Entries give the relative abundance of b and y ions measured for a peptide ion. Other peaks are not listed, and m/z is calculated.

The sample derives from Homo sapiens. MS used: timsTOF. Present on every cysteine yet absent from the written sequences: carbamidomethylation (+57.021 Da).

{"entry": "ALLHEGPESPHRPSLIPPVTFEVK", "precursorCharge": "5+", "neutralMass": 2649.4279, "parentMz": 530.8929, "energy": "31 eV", "mz": [359.698, 375.224, 435.271, 458.761, 516.261, 522.292, 564.314, 621.336, 623.340, 662.841, 722.408, 811.426, 819.461, 847.431, 867.968, 916.514, 934.463, 1324.676], "intensity": [404, 308, 383, 658, 158, 175, 479, 100, 999, 749, 237, 733, 358, 241, 479, 150, 445, 258], "annotation": ["b7^2", "y3", "b4", "y8^2", "b10^2", "y4", "b5", "b6", "y5", "b12^2", "y6", "b15^2", "y7", "b8", "b16^2", "y8", "b9", "b12"]}

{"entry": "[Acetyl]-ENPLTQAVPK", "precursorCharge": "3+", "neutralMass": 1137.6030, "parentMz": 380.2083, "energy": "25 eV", "mz": [244.166, 322.192, 343.234, 643.377, 725.346, 796.384, 895.452], "intensity": [905, 919, 999, 530, 329, 456, 396], "annotation": ["y2", "y6^2", "y3", "y6", "b6", "b7", "b8"]}

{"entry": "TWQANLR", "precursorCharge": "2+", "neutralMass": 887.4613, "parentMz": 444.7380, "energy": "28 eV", "mz": [288.134, 288.203, 402.246, 473.283, 487.230, 601.342, 714.357, 787.421], "intensity": [53, 27, 39, 317, 47, 999, 27, 67], "annotation": ["b2", "y2", "y3", "y4", "b4", "y5", "b6", "y6"]}

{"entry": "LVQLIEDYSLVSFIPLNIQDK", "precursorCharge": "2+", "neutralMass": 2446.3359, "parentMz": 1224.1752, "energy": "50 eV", "mz": [811.456, 827.462, 940.546, 1174.635, 1273.704], "intensity": [522, 999, 450, 504, 423], "annotation": ["b7", "y7", "y8", "b10", "b11"]}

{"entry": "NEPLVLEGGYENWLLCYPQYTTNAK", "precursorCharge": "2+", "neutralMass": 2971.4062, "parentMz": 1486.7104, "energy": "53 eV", "mz": [433.241, 454.230, 534.288, 553.298, 666.382, 795.425, 852.446, 909.468, 922.463, 1085.526, 1245.557, 1358.641, 1657.804], "intensity": [714, 560, 659, 516, 395, 593, 340, 999, 758, 571, 659, 351, 571], "annotation": ["y4", "b4", "y5", "b5", "b6", "b7", "b8", "b9", "y8", "y9", "y10", "y11", "y13"]}

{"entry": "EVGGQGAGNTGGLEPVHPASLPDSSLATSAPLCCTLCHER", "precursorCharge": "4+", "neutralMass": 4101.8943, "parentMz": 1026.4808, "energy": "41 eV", "mz": [471.220, 599.278, 656.300, 673.294, 708.813, 752.329, 802.853, 964.977, 975.414, 981.945, 1071.016, 1135.444, 1144.527, 1223.562, 1250.109, 1272.088, 1345.581], "intensity": [585, 507, 492, 549, 471, 414, 599, 671, 507, 357, 999, 671, 185, 428, 521, 849, 221], "annotation": ["b5", "b7", "b8", "y10^2", "y11^2", "y12^2", "y13^2", "b21^2", "y7", "y17^2", "b23^2", "y8", "y20^2", "y22^2", "b27^2", "y23^2", "y10"]}

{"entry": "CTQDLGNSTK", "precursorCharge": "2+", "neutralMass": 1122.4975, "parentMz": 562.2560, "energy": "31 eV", "mz": [248.160, 262.086, 335.193, 390.144, 449.235, 505.171, 506.257, 618.255, 619.341, 675.277, 734.368, 789.320, 862.427, 876.352, 963.474], "intensity": [202, 111, 146, 92, 56, 120, 999, 55, 941, 97, 861, 79, 513, 106, 367], "annotation": ["y2", "b2", "y3", "b3", "y4", "b4", "y5", "b5", "y6", "b6", "y7", "b7", "y8", "b8", "y9"]}

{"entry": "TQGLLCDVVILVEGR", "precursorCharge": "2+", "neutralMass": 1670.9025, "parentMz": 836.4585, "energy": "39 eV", "mz": [230.114, 232.140, 287.135, 361.183, 400.219, 460.251, 513.303, 573.336, 673.334, 686.420, 785.488, 788.361, 884.556, 887.429, 986.498, 999.583, 1099.582, 1159.614, 1212.666, 1272.698, 1442.804], "intensity": [386, 294, 925, 460, 588, 227, 374, 999, 472, 190, 276, 405, 588, 398, 319, 257, 239, 576, 343, 245, 368], "annotation": ["b2", "y2", "b3", "y3", "b4", "y4", "b5", "y5", "b6", "y6", "y7", "b7", "y8", "b8", "b9", "y9", "b10", "y10", "b11", "y11", "y13"]}

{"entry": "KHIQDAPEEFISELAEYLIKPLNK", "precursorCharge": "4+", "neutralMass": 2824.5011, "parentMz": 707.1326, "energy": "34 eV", "mz": [395.714, 471.293, 494.813, 524.757, 559.334, 594.853, 598.291, 599.388, 622.331, 651.395, 693.368, 712.472, 715.916, 759.432, 815.974, 819.412, 919.452, 919.463, 954.030, 1048.506, 1057.526, 1195.574, 1308.658], "intensity": [999, 527, 844, 273, 329, 502, 894, 502, 459, 589, 527, 248, 559, 726, 416, 261, 440, 261, 608, 416, 546, 428, 186], "annotation": ["b7^2", "y4", "y8^2", "b9^2", "y9^2", "y10^2", "b10^2", "y5", "b5", "y11^2", "b6", "y6", "y12^2", "y13^2", "y14^2", "b14^2", "b16^2", "b8", "y16^2", "b9", "b18^2", "b10", "b11"]}

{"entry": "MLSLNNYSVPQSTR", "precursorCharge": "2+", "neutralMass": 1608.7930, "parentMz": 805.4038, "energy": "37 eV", "mz": [332.164, 363.199, 491.257, 559.291, 588.310, 687.378, 774.410, 836.397, 923.429, 937.474, 1022.498, 1051.517, 1119.550, 1165.560, 1278.644, 1334.641], "intensity": [407, 189, 247, 197, 999, 214, 436, 460, 144, 222, 259, 407, 255, 156, 197, 255], "annotation": ["b3", "y3", "y4", "b5", "y5", "y6", "y7", "b7", "b8", "y8", "b9", "y9", "b10", "y10", "y11", "b12"]}

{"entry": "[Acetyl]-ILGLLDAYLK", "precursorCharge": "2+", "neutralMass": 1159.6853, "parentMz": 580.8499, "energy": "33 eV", "mz": [260.197, 269.186, 326.207, 423.260, 439.292, 494.297, 609.324, 667.403, 722.408, 835.492, 892.514, 1005.598], "intensity": [190, 246, 286, 187, 514, 184, 72, 156, 669, 268, 999, 292], "annotation": ["y2", "b2", "b3", "y3", "b4", "y4", "y5", "b6", "y6", "y7", "y8", "y9"]}